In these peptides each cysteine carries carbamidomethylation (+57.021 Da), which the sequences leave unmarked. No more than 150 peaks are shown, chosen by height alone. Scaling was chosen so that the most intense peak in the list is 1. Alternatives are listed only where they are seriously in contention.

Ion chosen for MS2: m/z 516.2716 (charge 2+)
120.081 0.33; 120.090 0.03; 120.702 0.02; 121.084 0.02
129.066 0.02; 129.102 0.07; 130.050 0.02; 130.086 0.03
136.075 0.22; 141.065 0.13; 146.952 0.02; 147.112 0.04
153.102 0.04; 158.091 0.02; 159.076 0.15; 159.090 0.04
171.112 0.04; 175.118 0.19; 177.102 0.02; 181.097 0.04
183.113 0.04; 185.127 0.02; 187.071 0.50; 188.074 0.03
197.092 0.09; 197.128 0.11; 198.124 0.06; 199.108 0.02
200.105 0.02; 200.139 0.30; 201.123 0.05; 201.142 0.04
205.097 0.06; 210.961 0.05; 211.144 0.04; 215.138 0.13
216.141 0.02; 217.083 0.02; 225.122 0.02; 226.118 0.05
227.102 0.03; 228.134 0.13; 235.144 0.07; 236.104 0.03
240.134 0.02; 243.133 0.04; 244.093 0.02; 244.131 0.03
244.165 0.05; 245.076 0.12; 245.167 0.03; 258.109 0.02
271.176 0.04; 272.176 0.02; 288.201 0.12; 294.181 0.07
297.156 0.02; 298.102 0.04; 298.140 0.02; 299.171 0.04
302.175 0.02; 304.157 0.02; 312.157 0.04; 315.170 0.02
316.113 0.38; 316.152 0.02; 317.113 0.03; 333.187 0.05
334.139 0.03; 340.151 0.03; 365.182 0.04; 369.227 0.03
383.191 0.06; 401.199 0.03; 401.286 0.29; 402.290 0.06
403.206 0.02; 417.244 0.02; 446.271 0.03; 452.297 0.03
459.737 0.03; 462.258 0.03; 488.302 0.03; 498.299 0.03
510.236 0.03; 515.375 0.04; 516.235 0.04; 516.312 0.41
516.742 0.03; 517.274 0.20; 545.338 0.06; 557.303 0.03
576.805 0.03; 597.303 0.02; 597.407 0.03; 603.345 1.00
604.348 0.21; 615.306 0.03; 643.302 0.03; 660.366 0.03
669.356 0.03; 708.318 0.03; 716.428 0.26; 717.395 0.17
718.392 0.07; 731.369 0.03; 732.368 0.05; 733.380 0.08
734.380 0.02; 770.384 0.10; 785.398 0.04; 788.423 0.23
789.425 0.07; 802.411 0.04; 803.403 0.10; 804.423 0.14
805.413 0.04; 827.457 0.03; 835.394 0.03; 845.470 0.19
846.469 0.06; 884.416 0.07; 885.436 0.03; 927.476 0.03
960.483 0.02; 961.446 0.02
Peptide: ADEISN[+0.9840]IIR (confidence 95%)
Modifications: deamidation on N6; Share of listed intensity explained: 38%; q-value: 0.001; From protein: ATP synthase subunit alpha, chloroplastic (atpA, P56757); Position in protein: 6-14; Neutral mass: 1030.529 Da; Residues whose order the peaks leave open: A1-D2, S5-N6
What each peak is:
158.091 y1-NH3
159.076 a2
175.118 y1
187.071 b2
188.074 b2 M+1
271.176 y2-NH3
288.201 y2
298.102 b3-H2O
298.140 internal-ISN[+0.9840]-H2O
302.175 y5 2+
316.113 b3
316.152 internal-ISN[+0.9840]
317.113 b3 M+1
401.286 y3
402.290 y3 M+1
498.299 y4-H2O
603.345 y5
604.348 y5 M+1
716.428 y6
827.457 y7-H2O
845.470 y7
846.469 y7 M+1

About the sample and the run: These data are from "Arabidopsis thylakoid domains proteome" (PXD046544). Organism: Arabidopsis thaliana. The study maps the protein composition of thylakoid membrane domains (grana, grana margins or connecting domain, curvature, stroma lamellae) in Arabidopsis. Thylakoids were fractionated by digitonin solubilisation and differential centrifugation, and fractions were analysed by shotgun proteomics. The two runs here are a grana and a stroma lamellae fraction. Sample conditions: strain: Col-0; genotype: wild type; material: thylakoid stroma lamellae fraction. The proteins were cleaved with trypsin. Instrument = Q Exactive; fragmentation = HCD.